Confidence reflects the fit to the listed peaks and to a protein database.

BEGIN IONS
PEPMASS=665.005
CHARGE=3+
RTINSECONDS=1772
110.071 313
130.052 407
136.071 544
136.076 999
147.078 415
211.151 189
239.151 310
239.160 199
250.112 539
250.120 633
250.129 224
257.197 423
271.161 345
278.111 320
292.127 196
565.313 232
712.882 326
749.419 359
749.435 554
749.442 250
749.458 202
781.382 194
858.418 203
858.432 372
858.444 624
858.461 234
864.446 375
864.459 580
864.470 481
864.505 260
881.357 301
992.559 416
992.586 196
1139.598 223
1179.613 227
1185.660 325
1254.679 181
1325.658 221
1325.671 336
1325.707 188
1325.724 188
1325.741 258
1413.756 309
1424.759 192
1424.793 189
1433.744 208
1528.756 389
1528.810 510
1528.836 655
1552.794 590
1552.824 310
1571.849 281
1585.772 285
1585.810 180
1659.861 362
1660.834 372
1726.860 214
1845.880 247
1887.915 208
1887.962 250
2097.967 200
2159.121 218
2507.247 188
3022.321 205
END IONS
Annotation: 136.076: Y immonium, 250.120: a_2+, 278.111: b_2+, 565.313: y_5+, 712.882: y_13++, 749.435: y_7+, 858.444: y_15++, 864.459: y_8+, 992.559: y_9+, 1325.671: y_12+, 1424.759: y_13+, 1552.824: y_14+
Assignment: NYYQVADFKDALARVYG (99%)
Modifications: none
Chemical formula: C92H133N23O27
Monoisotopic mass: 1991.9741 Da
Cleavages seen: 8 of 16
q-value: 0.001
Source protein: Ribonuclease T2 (RNASET2, O00584)
Position in protein: 161-177
Taxon: Homo sapiens
Measured neutral mass: 1991.993 Da
Stretches of unproven order: N1-Y2, A6-F8, A11-L12, A13-G17

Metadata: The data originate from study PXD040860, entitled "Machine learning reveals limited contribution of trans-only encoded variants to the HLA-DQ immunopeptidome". Organism(s): Homo sapiens. Sample conditions: run type: fraction series; strain: IHW09004; material: HLA-homozygous B lymphoblastoid cells; medium: RPMI with 15% fetal bovine serum and sodium pyruvate; extract: HLA-DQ-bound peptides (SPVL3 antibody affinity eluate); fraction: RP-HPLC fraction 25. Digestion protocol: none (no protease). The instrument used was TripleTOF 5600.